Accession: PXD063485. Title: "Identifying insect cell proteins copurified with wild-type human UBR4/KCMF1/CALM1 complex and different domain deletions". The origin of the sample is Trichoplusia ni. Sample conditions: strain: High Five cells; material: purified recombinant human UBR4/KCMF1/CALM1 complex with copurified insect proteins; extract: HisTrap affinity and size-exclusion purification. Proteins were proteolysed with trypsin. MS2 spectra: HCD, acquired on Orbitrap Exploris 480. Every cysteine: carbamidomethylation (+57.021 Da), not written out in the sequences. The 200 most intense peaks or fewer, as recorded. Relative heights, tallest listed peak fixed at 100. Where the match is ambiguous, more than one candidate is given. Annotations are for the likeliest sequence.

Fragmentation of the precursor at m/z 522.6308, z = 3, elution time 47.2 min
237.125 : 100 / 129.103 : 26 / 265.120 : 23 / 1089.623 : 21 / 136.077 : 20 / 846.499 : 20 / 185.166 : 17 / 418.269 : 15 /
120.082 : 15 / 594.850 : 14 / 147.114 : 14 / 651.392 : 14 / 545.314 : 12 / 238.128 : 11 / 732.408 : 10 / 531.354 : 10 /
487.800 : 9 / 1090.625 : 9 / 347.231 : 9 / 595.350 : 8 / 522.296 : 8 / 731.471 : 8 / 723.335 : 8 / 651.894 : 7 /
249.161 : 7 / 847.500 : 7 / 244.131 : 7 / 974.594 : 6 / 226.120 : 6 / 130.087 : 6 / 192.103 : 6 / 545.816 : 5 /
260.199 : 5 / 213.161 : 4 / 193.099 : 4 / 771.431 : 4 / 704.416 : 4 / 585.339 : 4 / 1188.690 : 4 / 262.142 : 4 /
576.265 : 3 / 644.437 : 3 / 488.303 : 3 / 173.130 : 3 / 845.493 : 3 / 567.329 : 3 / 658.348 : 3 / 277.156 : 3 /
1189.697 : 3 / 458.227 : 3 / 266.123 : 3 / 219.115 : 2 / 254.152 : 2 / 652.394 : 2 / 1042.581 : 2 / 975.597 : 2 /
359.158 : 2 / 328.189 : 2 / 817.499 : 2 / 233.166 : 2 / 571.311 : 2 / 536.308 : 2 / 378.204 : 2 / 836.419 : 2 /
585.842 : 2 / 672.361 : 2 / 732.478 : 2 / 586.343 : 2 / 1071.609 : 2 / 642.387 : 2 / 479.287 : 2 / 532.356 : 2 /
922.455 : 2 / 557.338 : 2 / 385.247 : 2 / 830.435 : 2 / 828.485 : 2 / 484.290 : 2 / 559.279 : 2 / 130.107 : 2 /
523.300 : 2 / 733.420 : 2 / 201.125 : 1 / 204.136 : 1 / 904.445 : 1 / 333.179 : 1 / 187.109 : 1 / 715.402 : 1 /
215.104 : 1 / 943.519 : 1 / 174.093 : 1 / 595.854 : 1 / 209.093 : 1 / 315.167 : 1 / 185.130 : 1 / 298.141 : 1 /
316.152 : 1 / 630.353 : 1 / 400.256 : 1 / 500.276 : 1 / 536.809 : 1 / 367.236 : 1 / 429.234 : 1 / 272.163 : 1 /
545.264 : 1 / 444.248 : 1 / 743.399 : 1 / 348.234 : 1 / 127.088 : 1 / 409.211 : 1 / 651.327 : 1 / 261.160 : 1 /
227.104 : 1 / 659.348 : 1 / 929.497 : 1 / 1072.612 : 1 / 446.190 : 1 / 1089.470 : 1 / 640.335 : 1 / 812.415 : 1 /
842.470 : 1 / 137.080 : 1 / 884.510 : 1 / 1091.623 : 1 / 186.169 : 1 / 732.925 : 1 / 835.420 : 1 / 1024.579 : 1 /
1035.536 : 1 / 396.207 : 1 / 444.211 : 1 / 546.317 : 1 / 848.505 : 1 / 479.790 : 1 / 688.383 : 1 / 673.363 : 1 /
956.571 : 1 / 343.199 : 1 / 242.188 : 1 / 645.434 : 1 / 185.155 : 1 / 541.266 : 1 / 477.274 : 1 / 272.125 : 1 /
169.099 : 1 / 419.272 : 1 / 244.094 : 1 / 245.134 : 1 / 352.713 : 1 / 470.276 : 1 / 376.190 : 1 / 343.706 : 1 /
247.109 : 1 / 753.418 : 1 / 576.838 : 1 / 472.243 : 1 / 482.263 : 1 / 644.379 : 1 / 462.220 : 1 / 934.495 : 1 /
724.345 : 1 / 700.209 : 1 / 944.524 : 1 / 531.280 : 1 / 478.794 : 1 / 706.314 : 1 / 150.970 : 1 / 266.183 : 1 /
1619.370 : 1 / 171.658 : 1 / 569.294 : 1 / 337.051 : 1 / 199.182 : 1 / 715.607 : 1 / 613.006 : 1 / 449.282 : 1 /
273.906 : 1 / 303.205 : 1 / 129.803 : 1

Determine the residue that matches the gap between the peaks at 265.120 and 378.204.
A difference of 113.084 is observed; it matches leucine or isoleucine (L/I), residue mass 113.084.

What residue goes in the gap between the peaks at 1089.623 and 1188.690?
For a gap of 99.067, the match is valine (V), with residue mass 99.068.

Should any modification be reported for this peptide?
No, there is none to report.

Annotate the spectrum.
y1 147.114 | y2 260.199 | y3 347.231 | y4 418.269 | y5 531.354 | y5 2+ 266.183 | y6 644.437 | y7 731.471 | y8 846.499 | y9 974.594 | y9 2+ 487.800 | y10 1089.623 | y10 2+ 545.314 | y11 1188.690 | y11 2+ 594.850 | y12 2+ 651.392 | y13 2+ 732.925 | b2 265.120 | b3 378.204 | b4 477.274 | b7 835.420 | b8 922.455 | b9 1035.536 | y1-H2O 129.103 | y1-NH3 130.087 | y2-H2O 242.188 | y4-H2O 400.256 | y4-NH3 2+ 201.125 | y8-H2O 828.485 | y9-H2O 2+ 478.794 | y9-NH3 2+ 479.287 | y10-H2O 1071.609 | y10-H2O 2+ 536.308 | y12-H2O 2+ 642.387 | b2-H2O 247.109 | b7-H2O 2+ 409.211 | b8-H2O 904.445 | a2 237.125 | a4 449.282 | internal-IA 185.130 | internal-IV-CO 185.166 | internal-VD-CO 187.109 | internal-IV 213.161 | internal-VD 215.104 | internal-DK 244.131 | internal-YI-CO 249.161 | internal-IAS-H2O 254.152 | internal-IAS 272.163 | internal-YI 277.156 | internal-DSL-H2O 298.141 | internal-DSL 316.152 | internal-IVD 328.189 | internal-VDK 343.199 | internal-DKD 359.158 | internal-SLIA 385.247 | internal-DSLI 429.234 | internal-KDSL 444.248 | internal-DKDS 446.190 | internal-VDKD 458.227 | Imm-Y 136.077 | y1-H2O 13C 130.107 | Imm-Y 13C 137.080 | internal-IV-CO 13C 186.169 | a2 13C 238.128 | internal-DK 13C 245.134 | b2 13C 266.123 | y3 13C 348.234 | y4 13C 419.272 | y9-NH3 2+ 13C 479.790 | y9 2+ 13C 488.303 | y5 13C 532.356 | y10-H2O 2+ 13C 536.809 | y10 2+ 13C 545.816 | y10 2+ 13C2 546.317 | y11 2+ 13C 595.350 | y11 2+ 13C2 595.854 | y12 2+ 13C 651.894 | y12 2+ 13C2 652.394 | y7 13C 732.478 | y8 13C 847.500 | y8 13C2 848.505 | y9 13C 975.597 | y10-H2O 13C 1072.612 | y10 13C 1090.625 | y10 13C2 1091.623 | y11 13C 1189.697

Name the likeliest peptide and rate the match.
TYIVDKDSLIASLK
Match probability: 0.99
Alternative assignments: none found